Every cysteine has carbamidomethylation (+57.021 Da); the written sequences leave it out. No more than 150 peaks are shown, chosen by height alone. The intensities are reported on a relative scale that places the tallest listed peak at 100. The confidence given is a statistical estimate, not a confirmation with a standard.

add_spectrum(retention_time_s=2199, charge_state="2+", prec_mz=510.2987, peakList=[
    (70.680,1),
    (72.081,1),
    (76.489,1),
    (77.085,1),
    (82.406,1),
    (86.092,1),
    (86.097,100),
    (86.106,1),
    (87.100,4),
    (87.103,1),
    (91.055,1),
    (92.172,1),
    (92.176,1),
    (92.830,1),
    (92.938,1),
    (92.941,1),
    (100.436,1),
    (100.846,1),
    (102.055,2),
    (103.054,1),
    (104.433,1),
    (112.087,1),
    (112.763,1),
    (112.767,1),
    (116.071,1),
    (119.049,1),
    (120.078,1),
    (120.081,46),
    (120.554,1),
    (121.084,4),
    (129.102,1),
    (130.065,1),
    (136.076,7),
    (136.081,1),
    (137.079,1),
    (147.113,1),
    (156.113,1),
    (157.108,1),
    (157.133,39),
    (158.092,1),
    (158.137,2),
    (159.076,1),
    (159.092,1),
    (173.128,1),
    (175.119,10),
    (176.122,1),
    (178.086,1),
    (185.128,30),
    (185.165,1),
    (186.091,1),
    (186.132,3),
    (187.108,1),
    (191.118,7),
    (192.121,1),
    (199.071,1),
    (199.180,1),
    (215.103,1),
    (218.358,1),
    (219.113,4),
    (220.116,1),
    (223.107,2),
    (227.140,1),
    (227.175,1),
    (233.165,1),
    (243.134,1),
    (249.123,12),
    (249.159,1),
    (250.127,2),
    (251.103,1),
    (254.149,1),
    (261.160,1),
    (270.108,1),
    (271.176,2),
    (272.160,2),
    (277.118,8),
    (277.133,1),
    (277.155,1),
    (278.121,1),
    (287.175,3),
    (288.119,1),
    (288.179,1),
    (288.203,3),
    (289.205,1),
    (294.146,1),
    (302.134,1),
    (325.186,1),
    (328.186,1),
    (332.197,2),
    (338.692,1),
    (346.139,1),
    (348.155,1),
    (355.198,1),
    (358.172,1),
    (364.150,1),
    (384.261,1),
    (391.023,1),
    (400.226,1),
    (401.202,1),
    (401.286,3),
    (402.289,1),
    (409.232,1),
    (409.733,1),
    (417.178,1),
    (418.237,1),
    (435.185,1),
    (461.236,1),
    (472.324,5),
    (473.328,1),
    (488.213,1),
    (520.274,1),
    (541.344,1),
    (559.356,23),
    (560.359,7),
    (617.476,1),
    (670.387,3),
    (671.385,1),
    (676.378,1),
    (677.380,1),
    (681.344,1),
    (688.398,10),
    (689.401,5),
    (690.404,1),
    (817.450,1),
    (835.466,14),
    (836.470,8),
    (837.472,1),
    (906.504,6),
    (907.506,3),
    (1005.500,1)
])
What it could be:
* IAFESALLR - 99%
Modifications: none
Calculated monoisotopic mass: 1018.5811 Da
Precursor mass error: +1.7 ppm
Intensity explained: 91%
Cleavages seen: 8 of 8
Observed mass: 1018.583 Da
Residues whose order the peaks leave open: none
Matched peaks: imm L/I (86.097), imm F (120.081), a2 (157.133), b2 (185.128), y5 (559.356), y7 (835.466), int. FE-28 (249.123), y6 (688.398), y1 (175.119), int. FE (277.118), y7 isotope (836.470), int. AF-28 (191.118), y5 isotope (560.359), y8 (906.504), y4 (472.324), y6 isotope (689.401), imm L/I isotope (87.100), imm F isotope (121.084), int. AF (219.113), y3 (401.286), y8 isotope (907.506), b2 isotope (186.132), y6-18 (670.387), y2 (288.203), y2-17 (271.176), a2 isotope (158.137), imm E (102.055), b3 (332.197), int. SAL (272.160), int. FE-28 isotope (250.127), y4 isotope (473.328), y7-18(2+) (409.232), y1-17 (158.092), int. FES (364.150), int. FE isotope (278.121), int. FES-18 (346.139), int. LL (227.175), y3-17 (384.261), y7-18(2+) isotope (409.733), y7 2nd isotope (837.472), int. ESA-18 (270.108), int. AF-28 isotope (192.121), y7(2+) (418.237), int. LL-28 (199.180), y5-18 (541.344), y6 2nd isotope (690.404), y1 isotope (176.122), y6-18 isotope (671.385), y7-18 (817.450), imm R-17 (112.087), y1-18 (157.108), int. AFE (348.155), int. AF isotope (220.116), int. ESA (288.119), int. ESAL (401.202), int. SA (159.076), b4 (461.236), int. AFES (435.185), int. SAL-18 (254.149), y3 isotope (402.289), y2 isotope (289.205)

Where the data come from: Sample: Aliivibrio salmonicida LFI1238. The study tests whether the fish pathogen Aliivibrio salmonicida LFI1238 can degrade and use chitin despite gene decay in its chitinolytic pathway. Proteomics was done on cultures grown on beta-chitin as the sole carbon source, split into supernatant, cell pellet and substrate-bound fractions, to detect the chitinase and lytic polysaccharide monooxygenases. Sample details: strain: LFI1238; medium: minimal medium with 1% beta-chitin as sole carbon source; time: mid-exponential phase. Proteolysis: trypsin. Fragmentation: HCD; instrument: Q Exactive.